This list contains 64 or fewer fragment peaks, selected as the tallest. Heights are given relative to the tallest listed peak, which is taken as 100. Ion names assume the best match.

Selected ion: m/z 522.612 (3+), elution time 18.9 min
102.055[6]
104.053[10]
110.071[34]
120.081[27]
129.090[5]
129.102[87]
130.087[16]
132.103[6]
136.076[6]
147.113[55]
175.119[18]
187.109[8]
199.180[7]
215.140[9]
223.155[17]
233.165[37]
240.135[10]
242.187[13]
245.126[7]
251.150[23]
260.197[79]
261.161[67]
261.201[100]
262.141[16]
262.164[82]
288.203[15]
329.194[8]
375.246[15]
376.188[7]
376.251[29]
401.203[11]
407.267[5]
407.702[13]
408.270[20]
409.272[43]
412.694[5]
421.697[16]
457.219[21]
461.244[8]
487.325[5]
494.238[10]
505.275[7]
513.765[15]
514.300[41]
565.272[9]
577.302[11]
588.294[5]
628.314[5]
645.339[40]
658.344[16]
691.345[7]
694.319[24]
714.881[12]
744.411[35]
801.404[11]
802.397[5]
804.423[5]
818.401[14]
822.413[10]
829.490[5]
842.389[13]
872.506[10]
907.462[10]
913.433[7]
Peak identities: 175.119 y1 +R, 288.203 y2 +I, 514.300 y4 +PE, 645.339 y5 +M, 744.411 y6 +V, 872.506 y7 +K, 658.344 y12++, 714.881 y13++ +L, 251.150 b2 +HL, 494.238 b5 +AGD, 565.272 b6 +A, 694.319 b7 +E, 822.413 b8 +K, 461.244 b9++ +V, 628.314 y5-NH3, 223.155 a2, 102.055 imm. E, 104.053 imm. M, 110.071 imm. H
Matches:
* HLAGDAEKVMPEIR - 0.99
Elemental formula: C67H112N20O21S
Theoretical neutral mass: 1564.8032 Da
Bonds covered: 10 of 13
Species: Methanococcus maripaludis
Residues the ladder does not order: A3-D5, P11-E12

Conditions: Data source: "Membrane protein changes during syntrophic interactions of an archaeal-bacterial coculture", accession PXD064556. The study's record names Nitratidesulfovibrio vulgaris str. Hildenborough and Methanococcus maripaludis S2. Sample conditions: treatment: monoculture; material: whole cells; medium: CCMA medium, anaerobic, 37 °C; time: stationary phase. Proteolysis: trypsin. How were the spectra acquired? On Orbitrap Exploris 480, using HCD.